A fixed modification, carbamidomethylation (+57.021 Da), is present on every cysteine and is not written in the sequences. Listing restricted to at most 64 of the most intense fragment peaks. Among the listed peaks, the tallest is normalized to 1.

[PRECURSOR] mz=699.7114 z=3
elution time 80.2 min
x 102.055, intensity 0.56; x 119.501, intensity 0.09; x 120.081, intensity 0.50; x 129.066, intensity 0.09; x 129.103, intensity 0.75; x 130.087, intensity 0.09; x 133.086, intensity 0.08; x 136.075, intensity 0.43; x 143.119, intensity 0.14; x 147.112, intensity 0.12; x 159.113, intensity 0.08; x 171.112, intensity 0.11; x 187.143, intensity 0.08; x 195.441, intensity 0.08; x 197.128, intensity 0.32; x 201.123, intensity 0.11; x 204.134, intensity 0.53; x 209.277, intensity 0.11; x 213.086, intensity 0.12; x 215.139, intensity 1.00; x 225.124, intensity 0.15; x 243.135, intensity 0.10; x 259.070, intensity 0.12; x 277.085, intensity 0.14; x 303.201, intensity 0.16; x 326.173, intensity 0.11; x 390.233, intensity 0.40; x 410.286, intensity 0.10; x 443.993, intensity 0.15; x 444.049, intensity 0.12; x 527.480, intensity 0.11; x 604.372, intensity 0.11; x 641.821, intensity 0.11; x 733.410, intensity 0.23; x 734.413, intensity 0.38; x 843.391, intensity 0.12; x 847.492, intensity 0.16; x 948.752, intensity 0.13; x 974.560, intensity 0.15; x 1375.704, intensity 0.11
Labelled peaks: 147.112 y1 +K | 204.134 y2 +G | 303.201 y3 +V | 390.233 y4 +S | 604.372 y6 +TI | 733.410 y7 +E | 974.560 y10 +AGL | 734.413 b6 | 847.492 b7 +L | 129.103 y1-H2O | 130.087 y1-NH3 | 102.055 Imm-E | 136.075 Imm-Y
Leading candidate: KTILDYLM[+15.9949]EAGLETISVGK [99%]
Molecular formula: C93H157N21O31S
Monoisotopic mass: 2096.1075 Da
Precursor mass error: +2.3 ppm
Intensity explained: 48%
Bonds covered: 9 of 18
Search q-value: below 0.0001
Source protein: Phosphopentomutase (deoB, A0AAE6M909)
Protein positions: 218-236
Neutral mass: 2096.112 Da
Stretches of unproven order: K1-Y6, M8-E9, A10-L12, T14-I15

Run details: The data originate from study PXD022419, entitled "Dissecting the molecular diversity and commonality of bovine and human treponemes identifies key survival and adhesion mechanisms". Sample conditions: material: cell pellet. Protease used: trypsin. Instrument for these spectra: Q Exactive.